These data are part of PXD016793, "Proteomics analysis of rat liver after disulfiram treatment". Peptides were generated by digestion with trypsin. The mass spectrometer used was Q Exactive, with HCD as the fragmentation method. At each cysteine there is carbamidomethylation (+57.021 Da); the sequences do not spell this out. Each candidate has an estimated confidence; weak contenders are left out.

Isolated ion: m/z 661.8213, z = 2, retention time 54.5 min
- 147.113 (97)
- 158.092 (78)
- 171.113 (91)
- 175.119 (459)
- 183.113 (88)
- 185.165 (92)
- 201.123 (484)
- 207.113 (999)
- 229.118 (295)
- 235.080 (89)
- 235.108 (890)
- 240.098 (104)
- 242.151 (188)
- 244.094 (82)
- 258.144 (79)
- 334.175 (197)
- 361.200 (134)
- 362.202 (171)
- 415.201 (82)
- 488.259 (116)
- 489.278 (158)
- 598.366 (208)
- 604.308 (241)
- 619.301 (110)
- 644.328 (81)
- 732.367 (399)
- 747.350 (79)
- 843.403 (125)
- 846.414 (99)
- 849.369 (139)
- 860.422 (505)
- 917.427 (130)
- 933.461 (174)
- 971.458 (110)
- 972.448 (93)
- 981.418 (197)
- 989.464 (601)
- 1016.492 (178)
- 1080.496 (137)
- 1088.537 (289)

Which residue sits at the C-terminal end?
Arginine, i.e. R.

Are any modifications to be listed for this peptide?
No, none.

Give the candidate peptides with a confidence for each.
#1 SFVEQQDNSIR, 0.99

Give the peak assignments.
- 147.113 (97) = none
- 158.092 (78) = y1-NH3
- 171.113 (91) = none
- 175.119 (459) = y1
- 183.113 (88) = internal-SI-H2O
- 185.165 (92) = none
- 201.123 (484) = internal-SI
- 207.113 (999) = a2
- 229.118 (295) = internal-VE
- 235.080 (89) = none
- 235.108 (890) = b2
- 240.098 (104) = none
- 242.151 (188) = none
- 244.094 (82) = internal-QD
- 258.144 (79) = none
- 334.175 (197) = b3
- 361.200 (134) = none
- 362.202 (171) = none
- 415.201 (82) = none
- 488.259 (116) = none
- 489.278 (158) = y4
- 598.366 (208) = none
- 604.308 (241) = y5
- 619.301 (110) = none
- 644.328 (81) = none
- 732.367 (399) = y6
- 747.350 (79) = none
- 843.403 (125) = y7-NH3
- 846.414 (99) = none
- 849.369 (139) = none
- 860.422 (505) = y7
- 917.427 (130) = none
- 933.461 (174) = none
- 971.458 (110) = y8-H2O
- 972.448 (93) = y8-NH3
- 981.418 (197) = none
- 989.464 (601) = y8
- 1016.492 (178) = none
- 1080.496 (137) = none
- 1088.537 (289) = y9
Probable co-eluting peptide: IQM[Oxidation]SNLMNQAR/2 at m/z 661.32, with 242.151 is b2 | 488.259 is y4 | 619.301 is y5 | 933.461 is y8 | 1080.496 is y9